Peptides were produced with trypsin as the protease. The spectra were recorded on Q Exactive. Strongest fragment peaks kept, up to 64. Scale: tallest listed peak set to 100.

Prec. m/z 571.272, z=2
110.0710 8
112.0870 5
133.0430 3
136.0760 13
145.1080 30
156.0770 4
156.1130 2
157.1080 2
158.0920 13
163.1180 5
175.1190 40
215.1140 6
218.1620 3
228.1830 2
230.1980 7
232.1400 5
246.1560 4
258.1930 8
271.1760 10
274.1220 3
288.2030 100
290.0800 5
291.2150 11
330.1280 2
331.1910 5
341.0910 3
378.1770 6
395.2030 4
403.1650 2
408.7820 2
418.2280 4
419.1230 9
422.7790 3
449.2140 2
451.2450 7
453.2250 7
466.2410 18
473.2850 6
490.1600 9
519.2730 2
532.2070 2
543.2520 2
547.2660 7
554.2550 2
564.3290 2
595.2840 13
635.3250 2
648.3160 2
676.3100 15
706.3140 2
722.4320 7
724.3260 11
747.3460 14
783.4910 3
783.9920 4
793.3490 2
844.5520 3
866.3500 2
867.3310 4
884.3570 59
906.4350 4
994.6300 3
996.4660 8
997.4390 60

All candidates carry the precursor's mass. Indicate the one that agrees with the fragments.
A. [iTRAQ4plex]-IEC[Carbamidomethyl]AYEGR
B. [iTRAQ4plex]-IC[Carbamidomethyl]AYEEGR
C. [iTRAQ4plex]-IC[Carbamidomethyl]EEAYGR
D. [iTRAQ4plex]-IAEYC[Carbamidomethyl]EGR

Result: C, [iTRAQ4plex]-IC[Carbamidomethyl]EEAYGR. Matches (b and y ions) = 6 for A, 6 for B, 12 for C and 4 for D.

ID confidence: almost certain
Peak labels: 884.3570 is y7; 175.1190 is y1; 145.1080 is tag ion; 466.2410 is y4; 676.3100 is b4; 747.3460 is b5; 595.2840 is y5; 136.0760 is imm(Y); 158.0920 is y1-NH3; 724.3260 is y6; 419.1230 is C[Carbamidomethyl]EE internal; 490.1600 is C[Carbamidomethyl]EEA internal; 258.1930 is b1; 547.2660 is b3; 230.1980 is a1; 215.1140 is y2-NH3; 378.1770 is y3-NH3; 232.1400 is y2; 290.0800 is C[Carbamidomethyl]E internal; 112.0870 is imm(R-NH3); 418.2280 is b2; 395.2030 is y3; 867.3310 is y7-NH3; 133.0430 is imm(C(cam)); 157.1080 is y1-H2O; 648.3160 is a4; 519.2730 is a3; 706.3140 is y6-H2O; 866.3500 is y7-H2O; 330.1280 is EEA internal; 449.2140 is y4-NH3